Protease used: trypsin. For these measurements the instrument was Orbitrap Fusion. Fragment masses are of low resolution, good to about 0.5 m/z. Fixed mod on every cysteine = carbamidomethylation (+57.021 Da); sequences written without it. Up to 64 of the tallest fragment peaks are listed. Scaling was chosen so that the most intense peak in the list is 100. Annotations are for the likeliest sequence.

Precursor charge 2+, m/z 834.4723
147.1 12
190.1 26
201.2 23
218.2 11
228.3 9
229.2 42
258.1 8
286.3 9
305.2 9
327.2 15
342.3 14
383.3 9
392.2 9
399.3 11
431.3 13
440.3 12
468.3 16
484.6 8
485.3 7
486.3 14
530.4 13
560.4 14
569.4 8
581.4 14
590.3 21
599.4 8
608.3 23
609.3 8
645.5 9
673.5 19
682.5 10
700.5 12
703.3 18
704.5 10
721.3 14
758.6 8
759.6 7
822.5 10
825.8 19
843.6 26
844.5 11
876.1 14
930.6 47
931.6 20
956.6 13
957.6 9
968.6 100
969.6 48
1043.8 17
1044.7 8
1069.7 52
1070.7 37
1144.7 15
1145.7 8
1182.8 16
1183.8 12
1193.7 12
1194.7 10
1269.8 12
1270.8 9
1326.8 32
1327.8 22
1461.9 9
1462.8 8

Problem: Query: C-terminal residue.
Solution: Lysine [K].

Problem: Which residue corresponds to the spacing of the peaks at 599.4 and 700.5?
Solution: The gap is 101.1, which matches threonine (T), residue mass 101.0.

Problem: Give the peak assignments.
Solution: 147.1: y1 | 383.3: y3 | 530.4: y4 | 645.5: y5 | 758.6: y6 | 968.6: y8 | 1069.7: y9 | 1182.8: y10 | 1269.8: y11 | 1326.8: y12 | 229.2: b2 | 342.3: b3 | 399.3: b4 | 486.3: b5 | 599.4: b6 | 700.5: b7 | 228.3: y2-H2O | 468.3: b5-H2O | 581.4: b6-H2O | 682.5: b7-H2O | 201.2: a2 | 825.8: p-H2O^2 | 969.6: y8+i | 1070.7: y9+i | 1183.8: y10+i | 1270.8: y11+i | 1327.8: y12+i

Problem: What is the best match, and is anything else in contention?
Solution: DLLGSLTPILDFHVK [0.99]

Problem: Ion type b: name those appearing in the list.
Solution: b2, b3, b4, b5, b6 and b7.

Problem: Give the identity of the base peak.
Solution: The identity of the m/z 968.6 peak is y8: the last 8 residues (PILDFHVK), charge 1+.

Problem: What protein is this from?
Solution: Glucan endo-1,3-beta-glucosidase 10 (At5g42100, Q9FHX5), residues 177 to 191 (other genes whose proteins hold it: 3).